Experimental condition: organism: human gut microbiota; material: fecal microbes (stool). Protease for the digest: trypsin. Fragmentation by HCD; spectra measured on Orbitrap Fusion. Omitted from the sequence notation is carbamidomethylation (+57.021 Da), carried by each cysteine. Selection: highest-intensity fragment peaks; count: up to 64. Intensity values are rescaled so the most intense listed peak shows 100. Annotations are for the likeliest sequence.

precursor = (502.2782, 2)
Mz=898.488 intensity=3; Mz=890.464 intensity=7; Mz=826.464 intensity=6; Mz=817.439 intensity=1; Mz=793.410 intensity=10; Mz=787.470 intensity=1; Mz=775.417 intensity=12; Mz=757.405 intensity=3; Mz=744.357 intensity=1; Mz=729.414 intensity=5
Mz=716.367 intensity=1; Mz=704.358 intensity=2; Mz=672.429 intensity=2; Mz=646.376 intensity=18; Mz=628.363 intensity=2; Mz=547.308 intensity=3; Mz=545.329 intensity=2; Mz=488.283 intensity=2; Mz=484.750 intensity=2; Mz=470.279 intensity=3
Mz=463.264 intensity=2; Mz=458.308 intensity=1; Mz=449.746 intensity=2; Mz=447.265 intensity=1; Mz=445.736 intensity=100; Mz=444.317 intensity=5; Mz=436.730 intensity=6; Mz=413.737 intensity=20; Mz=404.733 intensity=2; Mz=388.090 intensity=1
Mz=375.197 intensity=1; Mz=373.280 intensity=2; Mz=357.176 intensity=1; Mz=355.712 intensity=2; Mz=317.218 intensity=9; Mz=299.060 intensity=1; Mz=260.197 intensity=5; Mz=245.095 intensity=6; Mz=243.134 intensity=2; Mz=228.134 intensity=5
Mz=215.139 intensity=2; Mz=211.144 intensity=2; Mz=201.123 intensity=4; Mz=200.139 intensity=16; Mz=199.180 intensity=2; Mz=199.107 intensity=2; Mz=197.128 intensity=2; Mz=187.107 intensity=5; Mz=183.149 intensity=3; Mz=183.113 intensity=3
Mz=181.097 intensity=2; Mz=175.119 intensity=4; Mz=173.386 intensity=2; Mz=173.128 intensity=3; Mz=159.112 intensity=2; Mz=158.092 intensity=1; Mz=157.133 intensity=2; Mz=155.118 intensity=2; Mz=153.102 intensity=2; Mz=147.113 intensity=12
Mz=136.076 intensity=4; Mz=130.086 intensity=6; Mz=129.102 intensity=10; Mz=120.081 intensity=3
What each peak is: 147.113 -> y1 +K | 260.197 -> y2 +L | 317.218 -> y3 +G | 545.329 -> y5 +VE | 646.376 -> y6 +T | 793.410 -> y7 +M[+15.9949] | 890.464 -> y8 +P | 445.736 -> y8++ | 211.144 -> b2 +IP | 744.357 -> b7 | 129.102 -> y1-H2O | 130.086 -> y1-NH3 | 628.363 -> y6-H2O | 729.414 -> y7-CH4SO | 826.464 -> y8-CH4SO | 413.737 -> y8-CH4SO++ | 436.730 -> y8-H2O++ | 183.149 -> a2 | 716.367 -> a7 | 470.279 -> p-CH4SO++ | 173.128 -> internal-TV-CO | 183.113 -> internal-TV-H2O | 201.123 -> internal-TV | 245.095 -> internal-PM[+15.9949]
Proposed sequence: IPM[+15.9949]TVEGLK
Assignment confidence: very high
Alternatives: nothing close
Molecular formula: C44H78N10O14S; Precursor error: -0.1 ppm; Explained intensity: 68%; Backbone bonds with an ion: 7 of 8; Neutral mass: 1002.542 Da